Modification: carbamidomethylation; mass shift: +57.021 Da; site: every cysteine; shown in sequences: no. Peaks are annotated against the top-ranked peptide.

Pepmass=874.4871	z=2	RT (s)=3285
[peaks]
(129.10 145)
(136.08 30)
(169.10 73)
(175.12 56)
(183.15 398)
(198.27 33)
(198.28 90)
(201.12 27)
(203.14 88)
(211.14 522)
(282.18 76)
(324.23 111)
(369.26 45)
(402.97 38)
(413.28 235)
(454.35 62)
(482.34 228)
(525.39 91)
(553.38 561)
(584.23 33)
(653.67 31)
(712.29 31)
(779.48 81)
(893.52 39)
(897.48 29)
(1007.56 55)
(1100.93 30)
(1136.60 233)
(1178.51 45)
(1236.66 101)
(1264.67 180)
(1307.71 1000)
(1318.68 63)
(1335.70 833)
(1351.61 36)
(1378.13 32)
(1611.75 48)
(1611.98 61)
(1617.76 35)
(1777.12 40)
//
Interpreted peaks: y(2)+ 203.14 | y(4)+ 413.28 | b(3)+ 369.26 | b(4)+ 482.34 | b(5)+ 553.38 | b(7)+ 779.48 | b(8)+ 893.52 | b(9)+ 1007.56 | b(10)+ 1136.60 | b(11)+ 1264.67 | b(12)+ 1335.70 | b(12)-NH3+ 1318.68 | a(4)+ 454.35 | a(5)+ 525.39 | a(11)+ 1236.66 | a(12)+ 1307.71 | internal AP 169.10 | internal PL-CO 183.15 | internal PL 211.14 | internal IAP 282.18 | internal PLL 324.23 | internal PENNE 584.23 | internal PENNEQ 712.29
Peptide matches:
* RIVIAPENNEQAPLLA (very strong, 99%)
Mods: none | Molecular formula: C77H130N22O24 | Precursor mass error: -1.8 ppm | Share of listed intensity explained: 86% | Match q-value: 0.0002 | Measured neutral mass: 1746.960 Da | Order taken from the database: R1-V3, P6-E7, P13-L14, L15-A16

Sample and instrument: organism=Schistosoma mansoni. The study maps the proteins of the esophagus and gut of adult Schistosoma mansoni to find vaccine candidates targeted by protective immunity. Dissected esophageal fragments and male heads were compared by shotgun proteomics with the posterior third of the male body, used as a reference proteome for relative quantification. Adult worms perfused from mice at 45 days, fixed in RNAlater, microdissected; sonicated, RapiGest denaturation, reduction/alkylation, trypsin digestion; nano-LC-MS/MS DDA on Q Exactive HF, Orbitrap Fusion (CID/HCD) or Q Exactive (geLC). The sample: material: esophageal fragment; time: adult, 45 days after mouse infection. The digesting enzyme was trypsin.